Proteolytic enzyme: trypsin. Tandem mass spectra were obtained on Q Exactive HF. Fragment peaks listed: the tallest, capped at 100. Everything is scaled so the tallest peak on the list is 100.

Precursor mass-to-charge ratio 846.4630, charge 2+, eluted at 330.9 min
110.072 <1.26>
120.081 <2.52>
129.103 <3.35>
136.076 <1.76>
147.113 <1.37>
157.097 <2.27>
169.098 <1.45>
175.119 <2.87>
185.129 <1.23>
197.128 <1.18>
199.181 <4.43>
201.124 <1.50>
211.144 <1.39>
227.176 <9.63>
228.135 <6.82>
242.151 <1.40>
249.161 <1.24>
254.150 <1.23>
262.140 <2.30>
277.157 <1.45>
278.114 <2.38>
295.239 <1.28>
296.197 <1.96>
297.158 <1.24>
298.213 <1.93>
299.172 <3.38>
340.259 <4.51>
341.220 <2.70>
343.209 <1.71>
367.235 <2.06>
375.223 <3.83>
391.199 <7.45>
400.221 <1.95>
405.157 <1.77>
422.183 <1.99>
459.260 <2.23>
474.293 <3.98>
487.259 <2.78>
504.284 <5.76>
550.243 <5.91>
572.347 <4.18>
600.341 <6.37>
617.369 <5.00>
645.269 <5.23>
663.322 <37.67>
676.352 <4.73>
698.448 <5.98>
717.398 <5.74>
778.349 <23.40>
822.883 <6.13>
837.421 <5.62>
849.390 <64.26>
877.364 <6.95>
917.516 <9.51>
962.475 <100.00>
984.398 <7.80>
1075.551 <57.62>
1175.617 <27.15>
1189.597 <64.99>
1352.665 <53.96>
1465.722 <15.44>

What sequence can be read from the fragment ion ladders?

At charge 2+, a precursor m/z of 846.4630 gives a neutral mass of 1690.911 Da.

y series (read from the C-terminus; start 19.018, water plus a proton):
y1 175.119: +156.101 = R
y3 422.183: +247.064 = possibly C(+57.02) + S (order not shown)
y4 550.243: +128.060 = Q
y5 663.322: +113.079 = L/I
y6 778.349: +115.027 = D
y7 849.390: +71.041 = A
y8 962.475: +113.085 = L/I
y9 1075.551: +113.076 = L/I
y10 1189.597: +114.046 = N
y11 1352.665: +163.068 = Y
Going from the last y ion to the whole peptide (MH+): 339.25 = a gap that this step does not resolve

b ions read from the N-terminal end; the starting point is a proton (1.007):
b2 227.176: +226.169 = perhaps L/I + L/I
b3 340.259: +113.083 = L/I
b5 617.369: +277.110 = possibly N + Y (order not shown)

That gives [gap 226.169]LYNLLADLQ[gap 247.064]R; these steps do not settle the rest. Leu and Ile weigh the same, so both are written L.

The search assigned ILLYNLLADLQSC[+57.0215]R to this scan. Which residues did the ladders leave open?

The gap of 226.169 is IL, calculated 226.168.
The gap of 247.064 is SC[+57.0215], calculated 247.063.
The peptide's calculated mass is 1690.908 Da.

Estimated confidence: almost certain
Peak assignments: 175.119 is y1, 422.183 is y3, 550.243 is y4, 663.322 is y5, 778.349 is y6, 849.390 is y7, 962.475 is y8, 1075.551 is y9, 1189.597 is y10, 1352.665 is y11, 227.176 is b2, 340.259 is b3, 617.369 is b5, 405.157 is y3-NH3, 600.341 is b5-NH3, 199.181 is a2, 185.129 is int LA, 228.135 is int NL, 242.151 is int LQ, 249.161 is int LY-CO, 277.157 is int LY, 278.114 is int YN, 298.213 is int LLA, 341.220 is int NLL, 391.199 is int LYN, 504.284 is int LLYN, 136.076 is Imm-Y